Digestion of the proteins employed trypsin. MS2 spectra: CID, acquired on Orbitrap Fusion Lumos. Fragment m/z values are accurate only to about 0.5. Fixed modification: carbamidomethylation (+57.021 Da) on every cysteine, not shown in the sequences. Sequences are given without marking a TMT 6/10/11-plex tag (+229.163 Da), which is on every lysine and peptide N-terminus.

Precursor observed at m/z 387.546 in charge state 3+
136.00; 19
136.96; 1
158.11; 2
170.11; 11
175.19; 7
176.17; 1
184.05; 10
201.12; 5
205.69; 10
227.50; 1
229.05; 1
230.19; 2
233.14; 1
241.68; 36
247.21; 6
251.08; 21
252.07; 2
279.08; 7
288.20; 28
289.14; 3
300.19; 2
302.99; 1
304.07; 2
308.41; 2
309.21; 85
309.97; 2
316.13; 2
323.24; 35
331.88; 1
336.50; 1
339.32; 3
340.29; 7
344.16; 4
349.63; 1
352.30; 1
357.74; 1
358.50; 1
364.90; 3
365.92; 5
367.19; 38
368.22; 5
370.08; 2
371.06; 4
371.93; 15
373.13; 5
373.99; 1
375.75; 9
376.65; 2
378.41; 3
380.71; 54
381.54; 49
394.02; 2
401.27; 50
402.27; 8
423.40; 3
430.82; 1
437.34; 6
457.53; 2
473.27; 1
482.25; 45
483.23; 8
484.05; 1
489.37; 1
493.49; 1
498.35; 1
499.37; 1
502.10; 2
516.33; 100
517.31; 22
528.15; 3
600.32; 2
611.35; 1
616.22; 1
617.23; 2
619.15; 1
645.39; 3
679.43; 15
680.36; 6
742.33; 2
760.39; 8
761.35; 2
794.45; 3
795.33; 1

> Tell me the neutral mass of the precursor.
Result 1159.616 Da; calc: (m/z − 1.00728) × 3.

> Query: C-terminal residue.
Residue: arginine (R).

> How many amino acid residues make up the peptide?
Residue count: 7.

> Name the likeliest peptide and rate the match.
{"HDYDLLR": "secure, 99%"}

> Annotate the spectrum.
mz,ion
136.00,imm. Y
175.19,y1
184.05,b1++
201.12,y3++
241.68,b2++
288.20,y2
323.24,b3++
339.32,a1
340.29,y5++
367.19,b1
368.22,b1 iso1
371.93,b4-H2O++
380.71,b4++
401.27,y3
402.27,y3 iso1
437.34,b5++
482.25,b2
483.23,b2 iso1
516.33,y4
517.31,y4 iso1
645.39,b3
679.43,y5
680.36,y5 iso1
742.33,b4-H2O
760.39,b4
761.35,b4 iso1
794.45,y6
795.33,y6 iso1

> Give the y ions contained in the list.
y1, y2, y3, y4, y5 and y6.

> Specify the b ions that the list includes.
b1, b2, b3, b4 and b5.